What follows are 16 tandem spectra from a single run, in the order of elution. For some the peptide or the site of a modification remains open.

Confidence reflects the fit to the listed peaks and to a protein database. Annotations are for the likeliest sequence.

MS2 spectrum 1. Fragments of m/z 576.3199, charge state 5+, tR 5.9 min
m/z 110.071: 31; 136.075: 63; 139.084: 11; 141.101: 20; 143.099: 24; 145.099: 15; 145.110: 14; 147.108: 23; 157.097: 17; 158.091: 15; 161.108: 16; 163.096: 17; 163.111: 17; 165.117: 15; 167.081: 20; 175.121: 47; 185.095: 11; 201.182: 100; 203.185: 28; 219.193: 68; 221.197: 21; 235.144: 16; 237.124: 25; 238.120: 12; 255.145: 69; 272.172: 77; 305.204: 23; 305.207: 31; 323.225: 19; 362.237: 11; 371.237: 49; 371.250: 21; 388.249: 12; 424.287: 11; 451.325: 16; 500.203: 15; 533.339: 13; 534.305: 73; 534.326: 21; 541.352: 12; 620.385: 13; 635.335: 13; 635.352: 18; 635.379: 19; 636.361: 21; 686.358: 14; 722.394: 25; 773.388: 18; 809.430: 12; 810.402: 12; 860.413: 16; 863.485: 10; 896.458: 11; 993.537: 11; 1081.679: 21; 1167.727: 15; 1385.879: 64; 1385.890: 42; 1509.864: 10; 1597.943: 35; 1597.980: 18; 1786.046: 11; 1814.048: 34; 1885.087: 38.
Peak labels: y1 (175.121); y2 (272.172); y3 (371.237); y4 (534.305); y5 (635.352); y6 (722.394); y7 (809.430); y8 (896.458); b3+++ (424.287); b4 (1385.890); b6 (1597.980); b8 (1814.048); b9 (1885.087); y1-NH3 (158.091); y2-NH3 (255.145); a8 (1786.046); internal PN(deam)SEA (500.203); Imm-Y (136.075)
What it could be:
1. (itraq8)-TK(itraq8)K(itraq8)DPN(deam)SEAPSSSTYVPR	85%
2. something else	15%
Bonds covered: 13 of 17
Observed mass: 2876.563 Da

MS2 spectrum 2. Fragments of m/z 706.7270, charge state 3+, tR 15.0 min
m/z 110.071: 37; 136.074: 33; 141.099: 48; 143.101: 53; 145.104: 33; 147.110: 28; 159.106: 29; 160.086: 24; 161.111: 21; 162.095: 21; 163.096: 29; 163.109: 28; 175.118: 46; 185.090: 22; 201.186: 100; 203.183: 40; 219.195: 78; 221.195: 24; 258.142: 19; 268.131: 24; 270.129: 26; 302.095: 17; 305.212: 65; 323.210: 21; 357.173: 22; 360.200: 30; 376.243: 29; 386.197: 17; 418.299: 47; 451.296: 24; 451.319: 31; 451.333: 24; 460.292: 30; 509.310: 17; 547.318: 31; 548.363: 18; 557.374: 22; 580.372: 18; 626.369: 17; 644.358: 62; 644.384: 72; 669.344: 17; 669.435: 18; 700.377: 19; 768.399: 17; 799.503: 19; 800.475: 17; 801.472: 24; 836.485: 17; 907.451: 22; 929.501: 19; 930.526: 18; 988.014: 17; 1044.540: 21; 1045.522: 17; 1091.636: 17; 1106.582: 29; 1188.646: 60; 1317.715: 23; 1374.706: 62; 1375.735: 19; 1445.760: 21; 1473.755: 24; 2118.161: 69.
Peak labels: y1 (175.118); y4 (460.292); y5 (547.318); y6 (644.384); y8 (800.475); y9 (929.501); y10 (1044.540); b1 (418.299); b7 (1188.646); b8 (1317.715); b9 (1374.706); y6-H2O (626.369); b2-NH3 (557.374); b4-NH3 (799.503); parent-H2O+++ (700.377); tag ion (305.212); y8 isotope (801.472)
What it could be:
1. (itraq8)-IRLEQEDEGVPSTAIR isolated at M+1	99%
Bonds covered: 9 of 15
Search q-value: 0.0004
Observed mass: 2117.159 Da (M+1 peak)

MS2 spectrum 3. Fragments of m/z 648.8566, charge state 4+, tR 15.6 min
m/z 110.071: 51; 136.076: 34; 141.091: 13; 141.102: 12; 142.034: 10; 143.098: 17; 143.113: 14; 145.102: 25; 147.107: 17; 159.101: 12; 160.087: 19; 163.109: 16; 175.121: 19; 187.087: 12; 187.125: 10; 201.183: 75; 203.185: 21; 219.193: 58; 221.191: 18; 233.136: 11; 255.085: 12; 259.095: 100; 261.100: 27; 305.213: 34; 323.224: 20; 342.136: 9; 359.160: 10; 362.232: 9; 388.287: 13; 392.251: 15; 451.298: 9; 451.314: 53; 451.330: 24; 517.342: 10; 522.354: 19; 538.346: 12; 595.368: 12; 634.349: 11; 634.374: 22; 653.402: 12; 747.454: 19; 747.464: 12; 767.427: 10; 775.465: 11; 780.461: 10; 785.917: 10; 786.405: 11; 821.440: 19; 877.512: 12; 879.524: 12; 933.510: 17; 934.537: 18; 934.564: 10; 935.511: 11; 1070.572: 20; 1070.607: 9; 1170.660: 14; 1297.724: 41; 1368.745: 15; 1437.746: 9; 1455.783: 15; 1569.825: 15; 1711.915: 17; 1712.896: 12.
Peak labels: y1 (451.314); y2 (522.354); y5 (879.524); b1 (392.251); b3 (634.374); b4 (747.454); b6 (933.510); b7 (1070.572); b9 (1297.724); b10 (1368.745); b11 (1455.783); b12 (1569.825); b14 (1711.915); b11-H2O (1437.746); Imm-H (110.071); tag ion (305.213)
What it could be:
1. (itraq8)-SLELEGHVQASNAAVEEAK(itraq8) isolated at M+2	75%
2. (itraq8)-SLELEGHVQASN(deam)AAVEEAK(itraq8) isolated at M+1	20%
Observed mass: 2591.397 Da (M+2 peak)

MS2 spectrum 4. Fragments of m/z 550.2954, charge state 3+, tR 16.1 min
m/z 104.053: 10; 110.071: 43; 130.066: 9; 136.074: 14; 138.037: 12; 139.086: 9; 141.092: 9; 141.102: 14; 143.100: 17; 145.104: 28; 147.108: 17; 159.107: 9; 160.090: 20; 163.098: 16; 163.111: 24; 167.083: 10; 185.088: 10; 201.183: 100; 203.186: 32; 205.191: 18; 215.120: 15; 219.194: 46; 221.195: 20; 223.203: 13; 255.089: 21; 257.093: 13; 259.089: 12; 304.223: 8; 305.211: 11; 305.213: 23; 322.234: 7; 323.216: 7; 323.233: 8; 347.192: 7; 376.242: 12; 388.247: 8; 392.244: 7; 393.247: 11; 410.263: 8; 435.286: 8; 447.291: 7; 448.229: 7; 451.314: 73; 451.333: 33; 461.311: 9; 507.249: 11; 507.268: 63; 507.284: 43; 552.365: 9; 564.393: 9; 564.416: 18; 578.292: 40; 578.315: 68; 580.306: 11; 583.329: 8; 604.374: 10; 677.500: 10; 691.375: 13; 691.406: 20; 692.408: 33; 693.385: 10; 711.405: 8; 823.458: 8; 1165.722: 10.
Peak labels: y1 (451.314); b1 (392.244); b2 (507.268); b3 (578.315); b4 (691.406); y3-H2O (692.408); y3-NH3 (693.385); Imm-M (104.053); tag ion (305.213)
What it could be:
1. (itraq8)-SDALMDQMK(itraq8) isolated at M+2	85%
2. (itraq8)-SDALMDQ(deam)MK(itraq8) isolated at M+1	10%
Bonds covered: 5 of 8
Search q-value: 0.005
Species: Arachis hypogaea
Observed mass: 1647.864 Da (M+2 peak)

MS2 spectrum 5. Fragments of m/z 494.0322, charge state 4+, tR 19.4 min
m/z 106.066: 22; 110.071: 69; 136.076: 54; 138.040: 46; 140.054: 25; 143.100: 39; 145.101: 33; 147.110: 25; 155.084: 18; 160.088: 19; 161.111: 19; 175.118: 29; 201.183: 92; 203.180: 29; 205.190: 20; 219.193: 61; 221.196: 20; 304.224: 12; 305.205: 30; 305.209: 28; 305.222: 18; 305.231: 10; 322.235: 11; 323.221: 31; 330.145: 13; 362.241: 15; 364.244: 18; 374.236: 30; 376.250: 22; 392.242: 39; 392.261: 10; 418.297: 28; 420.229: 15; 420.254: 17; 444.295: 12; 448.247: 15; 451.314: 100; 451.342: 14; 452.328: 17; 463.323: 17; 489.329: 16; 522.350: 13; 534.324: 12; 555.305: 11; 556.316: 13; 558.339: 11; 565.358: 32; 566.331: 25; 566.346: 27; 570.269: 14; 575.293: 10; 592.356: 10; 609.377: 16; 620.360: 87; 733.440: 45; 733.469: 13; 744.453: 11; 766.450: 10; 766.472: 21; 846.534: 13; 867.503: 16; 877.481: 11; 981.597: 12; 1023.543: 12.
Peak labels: y1 (451.314); y2 (566.346); y4 (766.472); y5++ (448.247); b1 (392.242); b3 (620.360); b4 (733.440); b5 (846.534); y5-H2O (877.481); a1 (364.244); a2 (463.323); a3 (592.356)
What it could be:
1. (itraq8)-SVELIGSSESIDK(itraq8) isolated at M+1	99%
Bonds covered: 8 of 12
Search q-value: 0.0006
Observed mass: 1972.100 Da (M+1 peak)

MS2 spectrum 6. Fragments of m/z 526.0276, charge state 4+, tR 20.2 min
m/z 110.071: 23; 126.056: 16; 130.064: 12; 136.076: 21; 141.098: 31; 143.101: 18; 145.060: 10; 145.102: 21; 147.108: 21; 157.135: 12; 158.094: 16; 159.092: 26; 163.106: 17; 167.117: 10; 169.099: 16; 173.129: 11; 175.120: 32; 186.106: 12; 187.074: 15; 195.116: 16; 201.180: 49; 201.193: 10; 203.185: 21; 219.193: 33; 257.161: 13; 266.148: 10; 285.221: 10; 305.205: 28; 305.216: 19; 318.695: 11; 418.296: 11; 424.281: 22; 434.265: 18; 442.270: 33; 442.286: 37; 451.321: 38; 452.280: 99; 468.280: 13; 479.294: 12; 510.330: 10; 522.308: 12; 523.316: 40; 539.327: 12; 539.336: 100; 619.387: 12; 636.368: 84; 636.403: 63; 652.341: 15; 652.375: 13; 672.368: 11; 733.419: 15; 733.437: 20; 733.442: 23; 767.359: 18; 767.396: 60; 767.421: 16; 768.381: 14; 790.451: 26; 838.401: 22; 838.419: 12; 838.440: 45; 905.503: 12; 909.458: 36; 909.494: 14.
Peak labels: y1 (175.120); y4 (442.270); y5 (539.327); y6++ (318.695); y7 (733.437); y8 (790.451); b1 (452.280); b2 (523.316); b4 (767.396); b5 (838.419); b6 (909.458); y1-NH3 (158.094); y2-NH3 (257.161); y5-NH3 (522.308); a1 (424.281); internal PPA (266.148)
What it could be:
1. (itraq8)-FAEDAALSSN(deam)GPPPPAVR	85%
2. something else	15%
Bonds covered: 11 of 17
Observed mass: 2100.081 Da

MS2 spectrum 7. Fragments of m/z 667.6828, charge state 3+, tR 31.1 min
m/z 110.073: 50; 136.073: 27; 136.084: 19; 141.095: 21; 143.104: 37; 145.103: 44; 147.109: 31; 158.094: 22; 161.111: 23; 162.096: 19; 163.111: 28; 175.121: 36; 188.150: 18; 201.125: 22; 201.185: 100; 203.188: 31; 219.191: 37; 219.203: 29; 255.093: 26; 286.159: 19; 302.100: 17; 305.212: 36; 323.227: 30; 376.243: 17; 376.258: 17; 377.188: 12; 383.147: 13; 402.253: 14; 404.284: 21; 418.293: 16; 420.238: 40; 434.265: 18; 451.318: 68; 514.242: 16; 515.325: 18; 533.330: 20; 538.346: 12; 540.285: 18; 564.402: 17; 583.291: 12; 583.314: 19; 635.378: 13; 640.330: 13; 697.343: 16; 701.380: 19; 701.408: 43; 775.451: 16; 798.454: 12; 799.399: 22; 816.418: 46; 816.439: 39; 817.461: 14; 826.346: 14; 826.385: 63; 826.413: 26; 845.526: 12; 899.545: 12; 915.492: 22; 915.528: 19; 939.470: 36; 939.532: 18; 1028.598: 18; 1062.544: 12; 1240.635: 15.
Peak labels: y1 (175.121); y3 (402.253); y4 (515.325); y6 (701.408); y7 (816.418); y8 (915.492); y9 (1062.544); b1 (420.238); b2 (583.314); b3 (640.330); b4 (697.343); b5 (826.385); b6 (939.470); y1-NH3 (158.094); y7-NH3 (799.399); internal N(deam)GE (302.100); Imm-Y (136.073); tag ion (305.212)
What it could be:
1. (itraq8)-DYGGELFVN(deam)GEIVQR	98%
Bonds covered: 12 of 14
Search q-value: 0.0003
Species: Arachis hypogaea
Observed mass: 2000.027 Da

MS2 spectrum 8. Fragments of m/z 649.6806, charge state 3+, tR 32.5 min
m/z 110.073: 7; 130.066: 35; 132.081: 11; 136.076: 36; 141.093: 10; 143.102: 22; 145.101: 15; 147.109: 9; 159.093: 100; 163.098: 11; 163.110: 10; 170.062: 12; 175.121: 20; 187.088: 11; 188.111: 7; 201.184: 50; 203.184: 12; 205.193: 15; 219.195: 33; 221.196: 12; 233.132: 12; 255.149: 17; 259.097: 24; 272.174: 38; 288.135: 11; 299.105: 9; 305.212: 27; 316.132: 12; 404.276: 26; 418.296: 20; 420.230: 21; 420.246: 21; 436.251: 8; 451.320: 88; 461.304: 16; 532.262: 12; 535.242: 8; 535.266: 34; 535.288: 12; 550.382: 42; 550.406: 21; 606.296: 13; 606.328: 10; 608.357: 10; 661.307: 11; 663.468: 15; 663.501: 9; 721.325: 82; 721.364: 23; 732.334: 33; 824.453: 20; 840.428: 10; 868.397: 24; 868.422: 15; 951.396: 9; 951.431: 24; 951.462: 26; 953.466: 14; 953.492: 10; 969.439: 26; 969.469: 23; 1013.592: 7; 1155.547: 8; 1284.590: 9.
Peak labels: y1 (451.320); y2 (550.382); y3 (663.468); b1 (420.246); b2 (535.266); b3 (606.296); b4 (721.325); b5 (868.397); b6 (969.439); b7 (1155.547); b8 (1284.590); b6-H2O (951.431); Imm-W (159.093); tag ion (305.212)
What it could be:
1. (itraq8)-DDADFTWEIVK(itraq8)	99%
Bonds covered: 10 of 10
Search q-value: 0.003
Species: Arachis hypogaea
Observed mass: 1946.020 Da

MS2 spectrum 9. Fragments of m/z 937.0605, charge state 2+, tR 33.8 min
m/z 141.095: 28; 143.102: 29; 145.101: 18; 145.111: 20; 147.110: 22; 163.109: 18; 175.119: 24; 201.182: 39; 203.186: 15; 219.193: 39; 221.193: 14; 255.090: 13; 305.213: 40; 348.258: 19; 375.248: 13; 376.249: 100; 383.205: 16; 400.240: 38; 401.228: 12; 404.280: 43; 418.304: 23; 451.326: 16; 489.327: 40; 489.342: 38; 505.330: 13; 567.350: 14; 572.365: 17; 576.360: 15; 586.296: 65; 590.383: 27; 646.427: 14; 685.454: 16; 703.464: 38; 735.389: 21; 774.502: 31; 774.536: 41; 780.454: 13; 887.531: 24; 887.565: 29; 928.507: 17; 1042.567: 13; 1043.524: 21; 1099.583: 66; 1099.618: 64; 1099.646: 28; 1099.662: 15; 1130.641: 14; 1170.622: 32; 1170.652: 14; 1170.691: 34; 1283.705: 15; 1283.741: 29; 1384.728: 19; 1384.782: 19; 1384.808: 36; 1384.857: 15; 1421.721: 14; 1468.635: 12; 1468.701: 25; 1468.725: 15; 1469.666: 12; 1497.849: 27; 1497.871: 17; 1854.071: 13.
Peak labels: y1 (175.119); y9 (887.531); y11 (1099.618); y12 (1170.652); y13 (1283.741); y14 (1384.782); y15 (1497.871); b1 (376.249); b2 (489.327); b3 (590.383); b4 (703.464); b5 (774.502); y8-NH3++ (400.240); b3-H2O (572.365); b4-H2O (685.454); a1 (348.258); tag ion (305.213)
What it could be:
1. (itraq8)-AITLAPN(deam)ATIVAVASR	85%
2. something else	15%
Bonds covered: 7 of 15
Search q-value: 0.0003
Species: Arachis hypogaea
Observed mass: 1872.106 Da

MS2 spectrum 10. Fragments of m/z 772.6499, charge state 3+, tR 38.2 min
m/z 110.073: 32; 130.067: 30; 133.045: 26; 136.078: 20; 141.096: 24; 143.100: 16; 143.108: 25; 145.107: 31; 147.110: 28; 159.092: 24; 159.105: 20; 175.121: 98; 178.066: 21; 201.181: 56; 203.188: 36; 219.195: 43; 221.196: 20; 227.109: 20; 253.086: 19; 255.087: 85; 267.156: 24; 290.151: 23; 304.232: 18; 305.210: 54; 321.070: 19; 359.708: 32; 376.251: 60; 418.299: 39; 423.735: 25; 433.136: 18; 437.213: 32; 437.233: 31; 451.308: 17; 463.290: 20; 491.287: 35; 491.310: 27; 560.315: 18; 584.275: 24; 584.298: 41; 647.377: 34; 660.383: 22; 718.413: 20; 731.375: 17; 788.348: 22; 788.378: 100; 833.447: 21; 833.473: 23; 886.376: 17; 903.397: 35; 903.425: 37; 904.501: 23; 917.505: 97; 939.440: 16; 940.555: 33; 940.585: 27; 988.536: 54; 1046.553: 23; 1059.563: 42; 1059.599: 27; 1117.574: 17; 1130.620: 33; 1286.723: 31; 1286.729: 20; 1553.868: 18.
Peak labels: y1 (175.121); y2 (290.151); y3 (437.213); y4 (584.275); y6 (788.378); y7 (903.397); b1 (491.287); y7-NH3 (886.376); a1 (463.290); Imm-W (159.092); tag ion (305.210)
What it could be:
1. (itraq8)-WC(cam)C(cam)QDDDEN(deam)GFFFDR	99%
Bonds covered: 7 of 14
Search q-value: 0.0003
Species: Arachis hypogaea
Observed mass: 2314.928 Da

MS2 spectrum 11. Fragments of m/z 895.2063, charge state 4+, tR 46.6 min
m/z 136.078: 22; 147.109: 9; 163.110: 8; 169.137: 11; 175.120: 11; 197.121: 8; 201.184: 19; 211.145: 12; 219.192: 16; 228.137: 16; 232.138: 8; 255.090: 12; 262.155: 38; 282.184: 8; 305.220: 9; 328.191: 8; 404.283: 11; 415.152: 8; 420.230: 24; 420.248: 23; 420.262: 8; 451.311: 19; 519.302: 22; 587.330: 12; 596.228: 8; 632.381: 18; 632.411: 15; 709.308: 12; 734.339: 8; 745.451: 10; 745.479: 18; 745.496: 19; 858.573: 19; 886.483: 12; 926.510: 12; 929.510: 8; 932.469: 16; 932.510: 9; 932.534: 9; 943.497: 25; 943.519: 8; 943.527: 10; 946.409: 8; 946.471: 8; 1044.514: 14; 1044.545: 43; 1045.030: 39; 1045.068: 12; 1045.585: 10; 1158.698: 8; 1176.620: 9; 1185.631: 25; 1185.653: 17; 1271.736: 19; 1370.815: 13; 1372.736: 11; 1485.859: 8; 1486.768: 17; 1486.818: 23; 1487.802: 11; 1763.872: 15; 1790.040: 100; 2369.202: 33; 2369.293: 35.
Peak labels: y1 (175.120); y8 (943.519); y10 (1185.631); y16 (1763.872); y17++ (946.471); y19++ (1044.514); y22 (2369.202); b5 (596.228); b6 (709.308); y22-NH3++ (1176.620); b4-H2O (415.152); Imm-Y (136.078)
What it could be:
1. TESDYLSSVVQPLAPVQGGEFSTLEPPSFSRPR	90%
Bonds covered: 9 of 32
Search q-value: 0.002
Observed mass: 3576.796 Da

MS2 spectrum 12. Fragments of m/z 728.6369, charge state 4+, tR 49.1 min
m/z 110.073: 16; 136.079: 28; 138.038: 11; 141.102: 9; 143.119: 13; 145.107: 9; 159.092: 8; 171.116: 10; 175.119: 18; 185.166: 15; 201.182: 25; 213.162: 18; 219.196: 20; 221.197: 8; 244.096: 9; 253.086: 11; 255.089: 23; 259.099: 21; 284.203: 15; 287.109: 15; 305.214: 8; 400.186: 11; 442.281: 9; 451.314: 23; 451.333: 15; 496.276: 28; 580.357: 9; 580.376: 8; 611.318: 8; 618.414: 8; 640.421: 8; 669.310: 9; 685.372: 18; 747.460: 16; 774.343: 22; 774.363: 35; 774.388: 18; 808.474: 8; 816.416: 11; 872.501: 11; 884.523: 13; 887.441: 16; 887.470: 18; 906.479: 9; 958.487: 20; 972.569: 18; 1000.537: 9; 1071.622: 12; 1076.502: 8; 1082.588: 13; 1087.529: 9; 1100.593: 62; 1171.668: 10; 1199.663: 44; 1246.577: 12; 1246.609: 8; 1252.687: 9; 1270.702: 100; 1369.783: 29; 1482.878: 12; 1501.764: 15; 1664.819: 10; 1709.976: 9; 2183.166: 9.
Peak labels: y1 (451.314); y2 (580.357); y5 (1000.537); y15+++ (774.388); b10 (1501.764); b11 (1664.819); b9-H2O++ (685.372); Imm-H (110.073); Imm-W (159.092)
What it could be:
1. (itraq8)-LTAWFHTPENYFVQEYEK(itraq8) isolated at M+1	35%
2. something else	65%
Observed mass: 2910.518 Da (M+1 peak)

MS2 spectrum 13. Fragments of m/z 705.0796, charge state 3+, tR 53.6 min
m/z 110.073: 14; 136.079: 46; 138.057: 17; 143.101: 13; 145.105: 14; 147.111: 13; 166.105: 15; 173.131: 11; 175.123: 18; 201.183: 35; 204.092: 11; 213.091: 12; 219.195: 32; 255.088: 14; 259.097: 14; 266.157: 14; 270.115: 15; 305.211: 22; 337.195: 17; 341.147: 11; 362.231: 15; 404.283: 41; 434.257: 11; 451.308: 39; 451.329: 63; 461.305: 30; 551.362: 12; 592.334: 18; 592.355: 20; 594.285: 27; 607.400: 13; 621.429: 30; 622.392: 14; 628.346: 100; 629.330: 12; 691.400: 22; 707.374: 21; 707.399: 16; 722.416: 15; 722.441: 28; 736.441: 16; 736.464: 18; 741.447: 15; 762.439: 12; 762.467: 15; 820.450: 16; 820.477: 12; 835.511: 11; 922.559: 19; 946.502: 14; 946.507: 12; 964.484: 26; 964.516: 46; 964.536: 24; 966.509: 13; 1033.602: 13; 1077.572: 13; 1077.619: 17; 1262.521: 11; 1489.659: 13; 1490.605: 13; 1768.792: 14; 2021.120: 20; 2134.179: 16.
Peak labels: y3 (621.429); y4 (736.441); y5 (835.511); y6 (922.559); b1 (434.257); b2 (594.285); b3 (707.374); b4 (820.450); b6 (964.516); b7 (1077.572); b6-H2O (946.502); tag ion (305.211)
What it could be:
1. (itraq8)-EC(cam)ILSGLLSVDGLK(itraq8) isolated at M+1	99%
Bonds covered: 10 of 13
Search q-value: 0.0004
Observed mass: 2112.217 Da (M+1 peak)

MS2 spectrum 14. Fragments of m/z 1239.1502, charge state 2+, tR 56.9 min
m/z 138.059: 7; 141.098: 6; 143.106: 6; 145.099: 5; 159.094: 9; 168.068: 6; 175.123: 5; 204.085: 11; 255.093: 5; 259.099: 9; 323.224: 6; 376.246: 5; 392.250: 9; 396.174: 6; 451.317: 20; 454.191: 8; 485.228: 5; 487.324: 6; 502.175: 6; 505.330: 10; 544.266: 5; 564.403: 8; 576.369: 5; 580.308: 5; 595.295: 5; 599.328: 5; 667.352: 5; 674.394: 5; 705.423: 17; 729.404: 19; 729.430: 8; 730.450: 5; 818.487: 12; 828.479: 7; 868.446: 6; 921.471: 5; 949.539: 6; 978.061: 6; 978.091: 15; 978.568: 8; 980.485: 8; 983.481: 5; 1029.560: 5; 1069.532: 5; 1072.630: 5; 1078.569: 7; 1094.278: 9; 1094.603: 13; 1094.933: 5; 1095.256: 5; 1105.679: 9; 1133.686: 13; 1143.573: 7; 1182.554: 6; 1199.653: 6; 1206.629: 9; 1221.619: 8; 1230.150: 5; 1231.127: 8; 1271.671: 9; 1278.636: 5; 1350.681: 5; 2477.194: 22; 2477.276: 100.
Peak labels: y6 (729.404); y7 (828.479); b1 (392.250); b2 (505.330); b3 (576.369); b5 (818.487); b6 (949.539); b8 (1206.629); b2-H2O (487.324); parent-NH3++ (1230.150); Imm-W (159.094)
What it could be:
1. (itraq8)-SLAELMQEANQEVPAWLSR isolated at M+1	85%
2. something else	15%
Bonds covered: 8 of 18
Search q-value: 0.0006
Observed mass: 2476.286 Da (M+1 peak)

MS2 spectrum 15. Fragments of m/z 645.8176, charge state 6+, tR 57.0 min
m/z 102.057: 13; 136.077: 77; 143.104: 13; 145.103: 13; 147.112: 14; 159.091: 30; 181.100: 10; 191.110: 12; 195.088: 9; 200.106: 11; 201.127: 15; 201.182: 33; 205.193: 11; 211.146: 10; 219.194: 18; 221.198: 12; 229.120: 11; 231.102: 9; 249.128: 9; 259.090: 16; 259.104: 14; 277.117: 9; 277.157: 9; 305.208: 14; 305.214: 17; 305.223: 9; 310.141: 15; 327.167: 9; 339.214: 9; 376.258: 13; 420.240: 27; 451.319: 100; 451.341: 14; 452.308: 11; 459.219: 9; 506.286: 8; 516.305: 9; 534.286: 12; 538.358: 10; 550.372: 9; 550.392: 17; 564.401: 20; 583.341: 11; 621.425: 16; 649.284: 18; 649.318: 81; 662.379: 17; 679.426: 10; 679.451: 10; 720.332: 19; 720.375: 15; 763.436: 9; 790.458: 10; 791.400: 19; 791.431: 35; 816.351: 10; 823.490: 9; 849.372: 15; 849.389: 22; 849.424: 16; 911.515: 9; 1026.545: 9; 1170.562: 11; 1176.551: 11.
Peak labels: y1 (451.319); y2 (564.401); y3 (679.426); b1 (420.240); b2 (534.286); b3 (649.318); b5 (849.389); b8 (1176.551); y4-NH3 (790.458); a2 (506.286); Imm-Y (136.077); tag ion (305.214)
What it could be:
1. (itraq8)-DNDAEPTEFEETAAQYLFDLENTNQDLK(itraq8) isolated at M+1	70%
2. (itraq8)-DNDAEPTEFEETAAQYLFDLEN(deam)TNQDLK(itraq8)	5%
3. (itraq8)-DNDAEPTEFEETAAQYLFDLENTN(deam)QDLK(itraq8)	5%
4. something else	20%
Species: Arachis hypogaea
Observed mass: 3868.862 Da (M+1 peak)

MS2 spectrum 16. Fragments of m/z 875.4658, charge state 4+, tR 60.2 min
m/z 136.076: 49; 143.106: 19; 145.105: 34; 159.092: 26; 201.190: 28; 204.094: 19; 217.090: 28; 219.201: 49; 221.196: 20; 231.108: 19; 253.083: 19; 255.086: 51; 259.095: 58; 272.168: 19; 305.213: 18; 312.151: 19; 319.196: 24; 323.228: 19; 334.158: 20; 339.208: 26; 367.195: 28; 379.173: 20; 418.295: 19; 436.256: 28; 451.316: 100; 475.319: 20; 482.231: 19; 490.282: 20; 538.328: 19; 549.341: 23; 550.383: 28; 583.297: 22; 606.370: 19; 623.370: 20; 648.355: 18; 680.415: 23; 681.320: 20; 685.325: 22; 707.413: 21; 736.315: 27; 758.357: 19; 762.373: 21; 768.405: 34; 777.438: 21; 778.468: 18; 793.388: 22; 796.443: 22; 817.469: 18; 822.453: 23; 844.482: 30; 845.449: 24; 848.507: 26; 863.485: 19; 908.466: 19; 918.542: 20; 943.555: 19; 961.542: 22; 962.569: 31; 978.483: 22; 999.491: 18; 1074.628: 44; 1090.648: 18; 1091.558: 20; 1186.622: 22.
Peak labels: y1 (451.316); y2 (550.383); y4 (796.443); b1 (436.256); b2 (549.341); b4 (777.438); y5-NH3 (908.466); b6-H2O (943.555); Imm-Y (136.076); tag ion (305.213)
What it could be:
1. (itraq8)-MILDAIEQVGGIYVVTADHGN(deam)AEDMVK(itraq8) isolated at M+1	20%
2. (itraq8)-MILDAIEQ(deam)VGGIYVVTADHGNAEDMVK(itraq8) isolated at M+1	5%
3. something else	75%
Observed mass: 3497.834 Da (M+1 peak)

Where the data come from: Derived from Arachis hypogaea. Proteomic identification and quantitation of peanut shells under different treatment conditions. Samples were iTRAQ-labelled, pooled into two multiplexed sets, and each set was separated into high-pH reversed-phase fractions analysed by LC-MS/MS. Recorded for this sample: run type: fraction series; material: shell; extract: high-pH reversed-phase peptide fraction; itraq channels: mixed treatment conditions. For digestion, trypsin was used. The data come from TripleTOF 5600.